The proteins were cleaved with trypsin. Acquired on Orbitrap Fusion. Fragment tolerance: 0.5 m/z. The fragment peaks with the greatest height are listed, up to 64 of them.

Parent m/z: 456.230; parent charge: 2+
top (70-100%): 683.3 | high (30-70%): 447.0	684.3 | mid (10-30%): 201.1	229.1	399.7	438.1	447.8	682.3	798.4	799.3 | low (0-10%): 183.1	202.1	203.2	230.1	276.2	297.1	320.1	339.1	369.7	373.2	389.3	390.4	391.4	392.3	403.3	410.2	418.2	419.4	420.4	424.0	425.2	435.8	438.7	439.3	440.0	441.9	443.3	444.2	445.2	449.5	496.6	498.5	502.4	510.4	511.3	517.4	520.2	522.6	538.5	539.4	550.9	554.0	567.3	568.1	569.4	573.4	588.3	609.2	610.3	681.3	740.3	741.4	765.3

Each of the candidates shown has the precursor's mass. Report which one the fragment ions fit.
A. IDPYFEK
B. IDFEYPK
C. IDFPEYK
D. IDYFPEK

Which one? D, IDYFPEK. Looking at matched b and y ions, we get 6 for A, 5 for B, 6 for C and 10 for D.

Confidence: 99%
Peak assignments:
a2	201.1
b2	229.1
y2	276.2
y3	373.2
b3	392.3
y6++	399.7
prec-H2O++	447.0
y4	520.2
y5	683.3
y5 13C	684.3
b6	765.3
y6	798.4
y6 13C	799.3